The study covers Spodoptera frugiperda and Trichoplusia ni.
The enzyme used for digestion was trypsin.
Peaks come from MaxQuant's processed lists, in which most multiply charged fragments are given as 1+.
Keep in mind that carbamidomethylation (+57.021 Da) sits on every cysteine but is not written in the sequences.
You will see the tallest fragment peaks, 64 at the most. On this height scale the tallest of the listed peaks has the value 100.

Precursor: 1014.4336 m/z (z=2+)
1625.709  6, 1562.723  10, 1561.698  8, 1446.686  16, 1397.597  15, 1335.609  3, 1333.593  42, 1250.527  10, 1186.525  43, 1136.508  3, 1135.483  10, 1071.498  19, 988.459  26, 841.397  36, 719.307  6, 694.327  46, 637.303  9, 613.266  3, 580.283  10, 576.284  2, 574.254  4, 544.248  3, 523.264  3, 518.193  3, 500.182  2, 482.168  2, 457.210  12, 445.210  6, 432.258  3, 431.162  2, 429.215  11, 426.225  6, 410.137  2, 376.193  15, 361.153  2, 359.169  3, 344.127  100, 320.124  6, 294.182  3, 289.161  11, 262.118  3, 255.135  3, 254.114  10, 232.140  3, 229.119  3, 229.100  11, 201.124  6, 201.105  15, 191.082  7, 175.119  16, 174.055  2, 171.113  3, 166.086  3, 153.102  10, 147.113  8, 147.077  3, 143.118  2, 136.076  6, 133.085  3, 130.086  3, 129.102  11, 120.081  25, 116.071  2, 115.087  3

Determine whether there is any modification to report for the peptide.
Yes, this peptide carries oxidation on M9.

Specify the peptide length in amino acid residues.
Peptide length = 19 residues.

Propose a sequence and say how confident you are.
SSPMDLFDM(ox)FFGGGFSGGR - 0.99

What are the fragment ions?
immonium F at 120.081, a2 at 147.077, y1 at 175.119, y2 at 232.140, b3-H2O at 254.114, int. FGG at 262.118, y3 at 289.161, int. PMD at 344.127, y4-NH3 at 359.169, y4 at 376.193, int. FDM(ox) at 410.137, int. SPMD at 431.162, int. PMDL at 457.210, b5-H2O at 500.182, b5 at 518.193, y5 at 523.264, y6 at 580.283, b6-H2O at 613.266, y7 at 637.303, y8 at 694.327, int. PMDLFD at 719.307, y9 at 841.397, y10 at 988.459, y11-CH4SO at 1071.498, y12-CH4SO at 1186.525, y12 at 1250.527, y13-CH4SO at 1333.593, y13 at 1397.597, y14-CH4SO at 1446.686, y15-CH4SO at 1561.698, y15 at 1625.709

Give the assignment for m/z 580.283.
Assignment for m/z 580.283: y6, i.e. the last 6 residues (GFSGGR), charge 1+.

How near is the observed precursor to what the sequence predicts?
Referenced to the computed m/z of 1014.4349, the error is -1.3 ppm.

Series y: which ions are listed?
y1, y2, y3, y4, y5, y6, y7, y8, y9, y10, y12, y13 and y15.

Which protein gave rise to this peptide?
DnaJ (V5ND41, Spodoptera frugiperda), residues 83 to 101; number of other genes with the same peptide: 2.